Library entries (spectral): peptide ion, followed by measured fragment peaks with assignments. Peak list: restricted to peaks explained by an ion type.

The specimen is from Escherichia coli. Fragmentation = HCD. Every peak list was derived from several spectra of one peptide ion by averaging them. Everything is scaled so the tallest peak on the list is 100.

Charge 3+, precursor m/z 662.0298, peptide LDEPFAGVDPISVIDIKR
{175.121, 35%} <y1+>;{183.150, 32%} <PI-CO internal>;{200.140, 18%} <y3-NH3++>;{201.125, 67%} <a2+>;{211.145, 23%} <PI internal>;{217.136, 77%} <PF-CO internal>;{245.134, 69%} <PF internal>;{358.164, 19%} <b3+>
{416.305, 19%} <y3+>;{520.831, 41%} <y9++>;{531.331, 25%} <y4+>;{644.416, 41%} <y5+>;{691.908, 26%} <y13++>;{692.418, 19%} <y13++ isotope>;{743.487, 20%} <y6+>;{813.971, 24%} <y15++>
{830.516, 100%} <y7+>;{1040.655, 98%} <y9+>;{1155.681, 47%} <y10+>
Confidence: 0.99